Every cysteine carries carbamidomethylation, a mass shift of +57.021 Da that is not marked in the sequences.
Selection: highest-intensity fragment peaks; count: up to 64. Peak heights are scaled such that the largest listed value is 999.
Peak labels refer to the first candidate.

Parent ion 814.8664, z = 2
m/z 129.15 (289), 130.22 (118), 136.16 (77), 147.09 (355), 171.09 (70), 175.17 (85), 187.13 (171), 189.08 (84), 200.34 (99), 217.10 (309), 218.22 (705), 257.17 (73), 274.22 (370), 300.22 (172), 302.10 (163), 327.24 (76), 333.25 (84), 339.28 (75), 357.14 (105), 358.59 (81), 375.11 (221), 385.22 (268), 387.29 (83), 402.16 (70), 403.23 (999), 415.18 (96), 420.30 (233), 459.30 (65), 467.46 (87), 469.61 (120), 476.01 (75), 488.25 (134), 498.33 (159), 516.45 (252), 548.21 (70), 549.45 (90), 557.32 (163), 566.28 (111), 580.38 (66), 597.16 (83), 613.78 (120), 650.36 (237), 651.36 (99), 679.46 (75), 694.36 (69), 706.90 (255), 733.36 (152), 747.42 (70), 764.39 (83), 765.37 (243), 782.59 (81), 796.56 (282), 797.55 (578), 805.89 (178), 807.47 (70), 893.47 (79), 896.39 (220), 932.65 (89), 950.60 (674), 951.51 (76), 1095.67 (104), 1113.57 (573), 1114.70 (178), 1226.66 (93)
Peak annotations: 147.09 y1 +K, 218.22 y2 +A, 333.25 y3 +D, 420.30 y4 +S, 549.45 y5 +E, 650.36 y6 +T, 765.37 y7 +D, 893.47 y8 +K, 950.60 y9 +G, 476.01 y9++, 1113.57 y10 +Y, 557.32 y10++, 1226.66 y11 +I, 613.78 y11++, 764.39 y14++ +DGE, 217.10 b2 +TD, 274.22 b3 +G, 403.23 b4 +E, 679.46 b6 +IY, 129.15 y1-H2O, 402.16 y4-H2O, 747.42 y7-H2O, 257.17 b3-NH3, 385.22 b4-H2O, 498.33 b5-H2O, 189.08 a2, 488.25 a5, 805.89 p-H2O++, 136.16 immonium Y, 1114.70 y10 isotope
Putative IDs:
#1 TDGEIYGKDTESDAK, 0.99
PTMs: none
Chemical formula: C67H105N17O30
Share of listed intensity explained: 61%
Bonds covered: 14 of 14
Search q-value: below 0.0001
Species: Salmonella phage
Order not shown by the fragments: none

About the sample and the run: Sampled organism(s): Salmonella phage SPN3US. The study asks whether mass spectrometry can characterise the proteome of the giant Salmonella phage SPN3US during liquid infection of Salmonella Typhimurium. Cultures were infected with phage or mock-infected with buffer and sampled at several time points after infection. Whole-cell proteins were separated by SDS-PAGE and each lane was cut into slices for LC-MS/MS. Experimental condition: material: cells; medium: M9CA medium with glucose. Proteolysis was carried out with trypsin. Which instrument? Orbitrap Fusion Lumos. Fragments were measured at unit resolution, so match them within 0.5 m/z.